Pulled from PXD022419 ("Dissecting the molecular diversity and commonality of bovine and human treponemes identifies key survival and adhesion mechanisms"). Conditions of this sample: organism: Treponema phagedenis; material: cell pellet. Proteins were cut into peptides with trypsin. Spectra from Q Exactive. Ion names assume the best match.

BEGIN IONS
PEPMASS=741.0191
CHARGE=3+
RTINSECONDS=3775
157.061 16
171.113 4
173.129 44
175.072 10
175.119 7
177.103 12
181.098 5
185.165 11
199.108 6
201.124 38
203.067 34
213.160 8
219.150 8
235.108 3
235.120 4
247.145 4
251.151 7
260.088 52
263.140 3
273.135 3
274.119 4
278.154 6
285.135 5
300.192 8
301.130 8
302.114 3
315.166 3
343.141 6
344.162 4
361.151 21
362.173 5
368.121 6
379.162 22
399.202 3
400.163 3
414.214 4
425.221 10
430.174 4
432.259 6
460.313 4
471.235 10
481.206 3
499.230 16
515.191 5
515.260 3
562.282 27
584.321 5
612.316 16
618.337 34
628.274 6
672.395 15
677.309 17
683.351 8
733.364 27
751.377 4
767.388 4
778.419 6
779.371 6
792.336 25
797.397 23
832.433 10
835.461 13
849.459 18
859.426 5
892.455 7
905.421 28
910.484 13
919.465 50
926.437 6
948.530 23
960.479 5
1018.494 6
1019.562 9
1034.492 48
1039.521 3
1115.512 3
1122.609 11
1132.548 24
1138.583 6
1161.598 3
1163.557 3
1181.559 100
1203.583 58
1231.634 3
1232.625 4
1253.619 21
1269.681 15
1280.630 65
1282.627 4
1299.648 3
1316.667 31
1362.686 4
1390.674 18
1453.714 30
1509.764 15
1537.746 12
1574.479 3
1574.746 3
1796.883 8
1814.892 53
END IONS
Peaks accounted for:
278.154 → y2 +MK
425.221 → y3 +F
562.282 → y4 +H
677.309 → y5 +D
792.336 → y6 +D
905.421 → y7 +I
1132.548 → y9 +NI
1203.583 → y10 +A
1316.667 → y11 +L
859.426 → y14^2 +TYH
1814.892 → y15 +P
203.067 → b2 +SD
260.088 → b3 +G
1115.512 → y9-17
1299.648 → y11-17
1796.883 → y15-18
175.072 → a2
344.162 → internal-PTY-18
362.173 → internal-PTY
368.121 → internal-DDH
400.163 → internal-DHF
414.214 → internal-YHL
481.206 → internal-IDDH
499.230 → internal-PTYH
515.191 → internal-DDHF
515.260 → internal-TYHL
612.316 → internal-PTYHL
683.351 → internal-PTYHLA
Leading candidate: SDGFPTYHLANIIDDHFMK
Assignment confidence: firm, 99%
Chemical formula: C101H145N25O30S; Monoisotopic mass: 2220.0310 Da; Mass error: +2.0 ppm; Explained intensity: 33%; Cleavages seen: 13 of 18; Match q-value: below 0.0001; Source protein: Glutamate--tRNA ligase (gltX, A0A0B7GWK5); Observed mass: 2220.035 Da; Order not fixed by the main ion series: S1-D2, T6-H8, N11-I12, M18-K19
Likely interfering peptide: IVFSSIYPDTLVK/2 at m/z 741.42, with b2 213.160, y4 460.313, y6 672.395, y7 835.461, y10 1122.609, y11 1269.681